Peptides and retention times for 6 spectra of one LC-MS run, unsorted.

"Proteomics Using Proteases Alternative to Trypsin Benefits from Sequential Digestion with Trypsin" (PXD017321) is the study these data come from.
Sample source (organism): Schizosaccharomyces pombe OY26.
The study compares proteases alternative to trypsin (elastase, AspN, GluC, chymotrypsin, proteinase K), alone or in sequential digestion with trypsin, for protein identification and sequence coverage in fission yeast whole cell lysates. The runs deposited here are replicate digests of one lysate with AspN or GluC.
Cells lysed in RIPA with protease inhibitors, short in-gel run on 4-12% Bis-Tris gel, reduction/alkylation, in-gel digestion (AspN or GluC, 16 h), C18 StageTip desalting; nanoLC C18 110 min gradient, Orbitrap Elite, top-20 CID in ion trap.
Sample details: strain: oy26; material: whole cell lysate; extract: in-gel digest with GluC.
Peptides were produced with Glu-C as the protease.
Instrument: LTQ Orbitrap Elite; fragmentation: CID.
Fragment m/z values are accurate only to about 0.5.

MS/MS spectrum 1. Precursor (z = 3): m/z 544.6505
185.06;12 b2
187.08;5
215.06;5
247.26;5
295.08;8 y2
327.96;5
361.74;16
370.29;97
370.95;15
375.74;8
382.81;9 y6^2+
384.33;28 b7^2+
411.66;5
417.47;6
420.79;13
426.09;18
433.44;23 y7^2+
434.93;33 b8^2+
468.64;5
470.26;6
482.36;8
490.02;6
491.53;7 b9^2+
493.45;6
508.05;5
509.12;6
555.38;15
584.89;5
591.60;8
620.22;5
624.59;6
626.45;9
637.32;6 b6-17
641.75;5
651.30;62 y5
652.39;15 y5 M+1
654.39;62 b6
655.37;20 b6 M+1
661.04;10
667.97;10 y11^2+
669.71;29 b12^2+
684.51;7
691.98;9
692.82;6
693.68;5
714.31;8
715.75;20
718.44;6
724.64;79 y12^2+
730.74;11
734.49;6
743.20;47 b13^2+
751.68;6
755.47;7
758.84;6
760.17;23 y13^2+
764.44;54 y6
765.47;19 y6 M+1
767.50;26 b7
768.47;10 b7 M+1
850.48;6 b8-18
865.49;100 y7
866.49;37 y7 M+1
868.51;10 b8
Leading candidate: IALKNNITLEKVFE (0.99)
RT (min): 85.5

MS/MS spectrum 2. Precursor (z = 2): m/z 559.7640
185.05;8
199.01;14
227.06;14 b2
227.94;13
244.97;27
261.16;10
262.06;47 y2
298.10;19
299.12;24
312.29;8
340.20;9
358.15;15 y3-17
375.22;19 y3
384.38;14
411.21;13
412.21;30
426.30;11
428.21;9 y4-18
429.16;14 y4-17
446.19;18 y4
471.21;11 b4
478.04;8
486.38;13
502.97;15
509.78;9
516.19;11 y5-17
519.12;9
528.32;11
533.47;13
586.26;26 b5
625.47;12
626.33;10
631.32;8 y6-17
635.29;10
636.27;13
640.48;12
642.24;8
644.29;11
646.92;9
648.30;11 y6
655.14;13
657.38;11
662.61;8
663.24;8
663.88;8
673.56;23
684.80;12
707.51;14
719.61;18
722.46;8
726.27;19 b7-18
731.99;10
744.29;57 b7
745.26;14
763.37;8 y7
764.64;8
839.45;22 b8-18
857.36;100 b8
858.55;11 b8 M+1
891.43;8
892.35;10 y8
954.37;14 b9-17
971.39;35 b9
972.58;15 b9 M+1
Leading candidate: LLEDDSALNE (0.99)
RT (min): 82.3

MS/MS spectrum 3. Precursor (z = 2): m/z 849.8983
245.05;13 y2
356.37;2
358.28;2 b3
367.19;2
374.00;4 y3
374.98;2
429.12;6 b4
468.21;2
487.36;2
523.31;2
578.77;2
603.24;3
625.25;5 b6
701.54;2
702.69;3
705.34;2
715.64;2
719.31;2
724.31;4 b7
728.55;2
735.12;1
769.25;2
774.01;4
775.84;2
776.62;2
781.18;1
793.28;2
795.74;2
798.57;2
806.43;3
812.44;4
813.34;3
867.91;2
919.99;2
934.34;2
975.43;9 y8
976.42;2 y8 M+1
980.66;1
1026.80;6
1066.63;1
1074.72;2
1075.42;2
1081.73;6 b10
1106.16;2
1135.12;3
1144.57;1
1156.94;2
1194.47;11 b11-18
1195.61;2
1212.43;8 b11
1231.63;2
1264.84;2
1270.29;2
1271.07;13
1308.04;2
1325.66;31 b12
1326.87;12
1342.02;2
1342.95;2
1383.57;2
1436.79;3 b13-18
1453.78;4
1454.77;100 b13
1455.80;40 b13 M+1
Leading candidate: [Acetyl]-AEDAPVVQQTMLEPE (0.99)
RT (min): 126.8

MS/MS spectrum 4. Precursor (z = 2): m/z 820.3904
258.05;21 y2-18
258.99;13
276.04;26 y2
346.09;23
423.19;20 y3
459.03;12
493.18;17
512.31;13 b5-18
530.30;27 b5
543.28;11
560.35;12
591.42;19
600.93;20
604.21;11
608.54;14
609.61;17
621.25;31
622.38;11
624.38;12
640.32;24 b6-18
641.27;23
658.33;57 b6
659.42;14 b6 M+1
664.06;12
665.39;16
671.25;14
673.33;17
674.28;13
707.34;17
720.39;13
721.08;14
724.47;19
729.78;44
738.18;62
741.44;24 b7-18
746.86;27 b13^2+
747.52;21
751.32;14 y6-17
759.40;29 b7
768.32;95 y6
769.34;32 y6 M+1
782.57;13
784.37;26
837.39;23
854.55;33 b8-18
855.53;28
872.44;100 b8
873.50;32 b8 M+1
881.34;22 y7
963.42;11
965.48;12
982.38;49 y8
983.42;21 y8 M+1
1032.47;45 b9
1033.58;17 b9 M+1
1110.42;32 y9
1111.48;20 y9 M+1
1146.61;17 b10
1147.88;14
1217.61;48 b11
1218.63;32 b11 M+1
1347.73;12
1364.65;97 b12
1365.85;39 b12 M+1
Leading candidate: SKNSLQTLC[Carbamidomethyl]NAFQE (0.99)
RT (min): 81.2

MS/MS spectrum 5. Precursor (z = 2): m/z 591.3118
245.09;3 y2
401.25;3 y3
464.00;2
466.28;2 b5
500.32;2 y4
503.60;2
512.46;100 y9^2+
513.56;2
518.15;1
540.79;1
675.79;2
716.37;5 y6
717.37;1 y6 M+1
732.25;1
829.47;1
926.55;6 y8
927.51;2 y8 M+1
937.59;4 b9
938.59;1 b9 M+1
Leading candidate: TGPPIESVRPE (0.99)
RT (min): 61.8

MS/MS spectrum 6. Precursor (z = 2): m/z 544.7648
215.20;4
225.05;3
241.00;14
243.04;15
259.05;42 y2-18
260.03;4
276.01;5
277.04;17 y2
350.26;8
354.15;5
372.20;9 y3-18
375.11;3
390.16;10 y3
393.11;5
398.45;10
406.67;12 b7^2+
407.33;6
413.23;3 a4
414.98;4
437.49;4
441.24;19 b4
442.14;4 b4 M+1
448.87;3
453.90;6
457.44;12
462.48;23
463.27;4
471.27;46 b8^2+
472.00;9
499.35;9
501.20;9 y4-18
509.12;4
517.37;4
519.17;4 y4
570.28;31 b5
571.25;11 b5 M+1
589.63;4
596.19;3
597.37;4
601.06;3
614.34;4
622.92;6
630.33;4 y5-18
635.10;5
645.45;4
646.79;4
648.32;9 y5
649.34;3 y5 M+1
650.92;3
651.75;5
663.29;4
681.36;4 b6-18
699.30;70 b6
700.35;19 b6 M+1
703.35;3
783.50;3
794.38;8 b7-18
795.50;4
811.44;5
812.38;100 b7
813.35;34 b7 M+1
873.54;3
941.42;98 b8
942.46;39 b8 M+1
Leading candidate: RGNIEELEE (0.99)
RT (min): 55.0